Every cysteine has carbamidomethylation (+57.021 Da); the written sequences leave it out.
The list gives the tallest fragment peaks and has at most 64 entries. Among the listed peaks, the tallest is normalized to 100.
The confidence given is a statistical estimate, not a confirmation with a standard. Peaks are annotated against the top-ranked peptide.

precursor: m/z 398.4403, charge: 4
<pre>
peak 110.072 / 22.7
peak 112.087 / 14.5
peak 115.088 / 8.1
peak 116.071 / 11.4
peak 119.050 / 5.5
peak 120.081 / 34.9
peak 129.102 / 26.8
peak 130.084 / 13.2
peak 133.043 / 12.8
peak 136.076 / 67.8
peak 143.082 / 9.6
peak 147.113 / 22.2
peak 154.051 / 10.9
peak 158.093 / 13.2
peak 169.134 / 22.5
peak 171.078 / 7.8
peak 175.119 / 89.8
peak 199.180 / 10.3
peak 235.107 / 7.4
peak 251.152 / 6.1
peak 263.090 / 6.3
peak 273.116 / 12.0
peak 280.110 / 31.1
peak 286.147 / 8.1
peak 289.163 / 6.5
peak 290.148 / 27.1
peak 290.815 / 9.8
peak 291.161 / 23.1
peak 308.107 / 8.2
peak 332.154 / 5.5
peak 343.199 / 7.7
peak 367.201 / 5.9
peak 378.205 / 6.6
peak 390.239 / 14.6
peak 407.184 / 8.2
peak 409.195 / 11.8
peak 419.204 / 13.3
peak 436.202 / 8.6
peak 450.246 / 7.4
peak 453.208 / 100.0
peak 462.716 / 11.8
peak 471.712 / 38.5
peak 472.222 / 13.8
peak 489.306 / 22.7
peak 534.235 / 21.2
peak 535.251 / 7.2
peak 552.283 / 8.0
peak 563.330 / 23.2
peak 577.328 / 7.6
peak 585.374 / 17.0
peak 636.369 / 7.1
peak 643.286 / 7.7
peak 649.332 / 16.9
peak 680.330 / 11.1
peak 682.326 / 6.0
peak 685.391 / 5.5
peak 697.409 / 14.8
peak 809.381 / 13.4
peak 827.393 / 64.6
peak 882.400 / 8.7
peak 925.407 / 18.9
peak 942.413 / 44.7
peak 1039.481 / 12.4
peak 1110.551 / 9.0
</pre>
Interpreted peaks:
* 175.12 = y1
* 290.15 = y2
* 453.21 = y3
* 552.28 = y4
* 649.33 = y5
* 419.20 = b3
* 534.24 = b4
* 827.39 = b6
* 942.41 = b7
* 471.71 = b7 2+
* 1039.48 = b8
* 158.09 = y1-NH3
* 273.12 = y2-NH3
* 535.25 = y4-NH3
* 809.38 = b6-H2O
* 925.41 = b7-NH3
* 462.72 = b7-H2O 2+
* 235.11 = a2
* 409.20 = RDH internal
* 110.07 = imm(H)
* 112.09 = imm(R-NH3)
* 120.08 = imm(F)
* 136.08 = imm(Y)
Best match: DFRDHRDPVYDR (confidence 0.99)
Modified residues: none
Formula: C68H99N23O22
Error: -0.9 ppm
Matched intensity: 58%
Bonds covered: 8 of 11
From protein: Nuclear receptor coactivator 5 (Ncoa5, A0A8I6AHM9)
Protein positions: 105-116
Species: Rattus norvegicus
Residues the ladder does not order: D1-R3, H5-R6

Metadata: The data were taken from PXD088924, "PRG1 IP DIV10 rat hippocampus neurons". Derived from Rattus norvegicus. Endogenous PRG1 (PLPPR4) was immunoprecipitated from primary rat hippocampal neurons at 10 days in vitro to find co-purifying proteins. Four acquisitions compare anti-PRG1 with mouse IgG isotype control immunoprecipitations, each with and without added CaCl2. Experimental condition: material: primary hippocampal neurons, immunoprecipitate; time: 10 days in vitro. Digestion was done with trypsin. Data acquired on Q Exactive HF-X. These are deconvoluted peaks, so an ion of higher charge, the precursor included, can appear at its 1+ m/z.